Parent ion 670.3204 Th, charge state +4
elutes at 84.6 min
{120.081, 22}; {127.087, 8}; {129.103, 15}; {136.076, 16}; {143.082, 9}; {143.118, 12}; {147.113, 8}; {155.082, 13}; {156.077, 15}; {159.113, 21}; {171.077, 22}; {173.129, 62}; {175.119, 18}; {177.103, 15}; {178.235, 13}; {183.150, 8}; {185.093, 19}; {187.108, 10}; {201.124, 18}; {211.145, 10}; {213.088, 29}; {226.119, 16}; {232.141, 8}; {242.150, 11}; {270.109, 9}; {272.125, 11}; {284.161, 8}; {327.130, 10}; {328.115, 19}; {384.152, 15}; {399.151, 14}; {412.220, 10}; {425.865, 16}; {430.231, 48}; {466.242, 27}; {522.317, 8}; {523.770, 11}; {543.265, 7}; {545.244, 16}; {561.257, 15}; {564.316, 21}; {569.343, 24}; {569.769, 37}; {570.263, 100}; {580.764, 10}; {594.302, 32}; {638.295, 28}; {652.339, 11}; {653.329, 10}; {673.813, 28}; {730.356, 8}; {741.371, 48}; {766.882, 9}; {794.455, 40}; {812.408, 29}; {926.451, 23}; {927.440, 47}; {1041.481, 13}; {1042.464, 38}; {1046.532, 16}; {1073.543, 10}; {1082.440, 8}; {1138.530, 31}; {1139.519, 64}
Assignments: nothing assigned
Candidate peptides: unidentified

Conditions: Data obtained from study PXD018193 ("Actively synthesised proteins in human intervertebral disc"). Sample: Homo sapiens. Sample details: material: annulus fibrosus; clinical group: adolescent idiopathic scoliosis (young, non-degenerated); treatment: ex vivo explant culture with heavy arginine and lysine in hypoxia (1% oxygen); time: 7 days; medium: arginine- and lysine-free alpha-MEM with 10% dialysed FBS, Arg6 and Lys4. Peptides were generated by digestion with trypsin. Mass spectrometer: Orbitrap Fusion Lumos. Fragmentation method: HCD.